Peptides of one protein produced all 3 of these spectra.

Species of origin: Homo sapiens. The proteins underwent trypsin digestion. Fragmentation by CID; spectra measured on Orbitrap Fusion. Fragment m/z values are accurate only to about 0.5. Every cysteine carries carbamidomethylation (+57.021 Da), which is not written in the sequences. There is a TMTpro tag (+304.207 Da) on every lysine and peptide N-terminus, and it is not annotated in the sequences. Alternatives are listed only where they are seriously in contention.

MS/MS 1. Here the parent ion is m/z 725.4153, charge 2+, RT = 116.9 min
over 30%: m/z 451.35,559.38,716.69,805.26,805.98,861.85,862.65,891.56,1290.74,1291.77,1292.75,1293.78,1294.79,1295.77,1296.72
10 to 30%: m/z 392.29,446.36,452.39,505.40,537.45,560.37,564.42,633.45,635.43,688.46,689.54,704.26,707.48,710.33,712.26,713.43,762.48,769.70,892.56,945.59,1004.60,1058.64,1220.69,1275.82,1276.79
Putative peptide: SLQEELSLAR
Conf.: almost certain
Peak identities:
- 446.36: y(4)
- 559.38: y(5) +L
- 688.46: y(6) +E
- 945.59: y(8) +QE
- 1058.64: y(9) +L
- 392.29: b(1) +S
- 505.40: b(2) +L
- 633.45: b(3) +Q
- 762.48: b(4) +E
- 891.56: b(5) +E
- 1004.60: b(6) +L
- 1275.82: b(9) +SLA
- 716.69: parent-H2O++
- 560.37: y(5) isotope
- 689.54: y(6) isotope
- 892.56: b(5) isotope
- 1276.79: b(9) isotope

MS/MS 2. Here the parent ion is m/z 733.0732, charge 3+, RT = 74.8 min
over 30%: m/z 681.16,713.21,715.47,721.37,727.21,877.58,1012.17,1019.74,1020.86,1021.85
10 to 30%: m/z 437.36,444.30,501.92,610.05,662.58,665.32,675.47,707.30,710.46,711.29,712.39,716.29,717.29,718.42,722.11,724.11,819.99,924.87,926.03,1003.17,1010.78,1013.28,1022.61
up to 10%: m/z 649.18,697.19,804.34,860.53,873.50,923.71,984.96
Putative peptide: LKESEEANEDLRR
Conf.: almost certain
Peak identities:
- 444.30: y(3) +LRR
- 873.50: y(7)
- 437.36: y(7)++
- 501.92: y(8)++ +E
- 610.05: y(10)++ +SE
- 819.99: b(9)++
- 877.58: b(10)++ +D
- 1012.17: b(12)++ +LR
- 1003.17: b(12)-H2O++
- 727.21: parent-H2O+++

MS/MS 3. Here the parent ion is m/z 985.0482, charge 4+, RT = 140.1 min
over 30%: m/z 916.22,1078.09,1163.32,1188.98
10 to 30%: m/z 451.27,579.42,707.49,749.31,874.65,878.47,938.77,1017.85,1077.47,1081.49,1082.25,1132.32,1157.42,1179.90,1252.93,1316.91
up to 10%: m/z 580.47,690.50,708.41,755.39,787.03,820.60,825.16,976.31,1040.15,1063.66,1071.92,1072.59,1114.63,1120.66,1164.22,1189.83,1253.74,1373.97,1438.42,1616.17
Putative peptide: LLQDKNEQAVQSAQTIQQLEDQLQQK
Conf.: almost certain
Peak identities:
- 451.27: y(1) +K
- 579.42: y(2) +Q
- 707.49: y(3) +Q
- 820.60: y(4) +L
- 1063.66: y(6) +DQ
- 825.16: b(9)++
- 874.65: b(10)++ +V
- 938.77: b(11)++ +Q
- 1017.85: b(13)++ +SA
- 1081.49: b(14)++ +Q
- 1132.32: b(15)++ +T
- 1188.98: b(16)++ +I
- 1252.93: b(17)++ +Q
- 1316.91: b(18)++ +Q
- 1616.17: b(23)++
- 690.50: y(3)-NH3
- 1072.59: b(14)-H2O++
- 1179.90: b(16)-H2O++
- 580.47: y(2) isotope
- 708.41: y(3) isotope

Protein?
Golgin subfamily B member 1 (GOLGB1, Q14789).